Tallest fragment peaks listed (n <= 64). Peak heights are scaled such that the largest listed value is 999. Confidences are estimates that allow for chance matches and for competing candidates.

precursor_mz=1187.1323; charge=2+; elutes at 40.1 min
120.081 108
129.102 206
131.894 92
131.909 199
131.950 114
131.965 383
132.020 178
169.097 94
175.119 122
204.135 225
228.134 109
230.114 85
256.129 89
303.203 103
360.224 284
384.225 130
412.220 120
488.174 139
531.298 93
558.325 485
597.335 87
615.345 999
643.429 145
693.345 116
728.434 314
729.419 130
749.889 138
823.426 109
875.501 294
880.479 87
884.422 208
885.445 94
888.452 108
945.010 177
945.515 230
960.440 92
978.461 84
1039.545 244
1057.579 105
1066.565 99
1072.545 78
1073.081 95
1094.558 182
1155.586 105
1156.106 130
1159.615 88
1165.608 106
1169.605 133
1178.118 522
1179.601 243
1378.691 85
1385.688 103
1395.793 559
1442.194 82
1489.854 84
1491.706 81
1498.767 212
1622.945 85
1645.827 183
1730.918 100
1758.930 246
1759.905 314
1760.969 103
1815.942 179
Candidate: AGLQDENRPIGSFLFLGPTGVGK, very high, 99%
Calculated mass: 2372.2488 Da; Mass error: +0.5 ppm; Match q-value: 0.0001; Taxon: Akkermansia muciniphila; Order taken from the database: A1-L3, Q4-D5, E6-R8, P9-I10, G11-F13, P18-T19, G22-K23
Ions assigned:
615.345,y(7)
1178.118,precursor-18^2
558.325,y(6)
728.434,y(8)
875.501,y(9)
360.224,y(4)
1758.930,b(16)
945.515,y(18)^2 M+1
204.135,y(2)
1498.767,b(14)
884.422,b(8)
129.102,y(1)-18
1645.827,b(15)
1094.558,b(10)
1815.942,b(17)
945.010,y(18)^2
749.889,b(14)^2
412.220,int PTGVG
693.345,b(13)^2
823.426,b(15)^2
120.081,immonium F
303.203,y(3)
1385.688,b(13)
1730.918,a(16)
1066.565,y(20)^2
256.129,int GPT
597.335,y(7)-18
1489.854,y(15)

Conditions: The biological material was derived from Akkermansia muciniphila ATCC BAA-835. Conditions of this sample: strain: MucT (ATCC BAA-835); material: cells; medium: basal medium; treatment: vehicle control; time: 12 h. The enzyme used for digestion was trypsin. Measured on Orbitrap Exploris 480 (HCD).